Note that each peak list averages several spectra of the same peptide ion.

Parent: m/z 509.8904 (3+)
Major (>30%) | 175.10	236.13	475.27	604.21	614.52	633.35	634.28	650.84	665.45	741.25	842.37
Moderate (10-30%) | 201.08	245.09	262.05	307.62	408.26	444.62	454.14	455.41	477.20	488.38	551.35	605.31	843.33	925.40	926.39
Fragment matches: y(1) (175.10), b(2)-H2O or y(2)-NH3 (245.09), y(2) (262.05), b(7)-H2O(2+) or b(7)-NH3(2+) (454.14), y(4) (475.27), y(5) (604.21), y(5) isotope (605.31), y(10)(2+) (633.35), y(6) (741.25), y(7) (842.37), y(7) isotope (843.33)
Suggested sequence: YVEM[+15.9949]M[+15.9949]THENVSR
Posterior probability: 0.99
Alternatives: none
Modified residues: oxidation on M4 and oxidation on M5 | Elemental formula: C62H98N18O23S2 | Monoisotopic mass: 1526.6494 Da | Backbone bonds with an ion: 7 of 11

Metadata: The sample originates from Zea mays. Precursors were fragmented using HCD. Fragment tolerance: 0.5 m/z.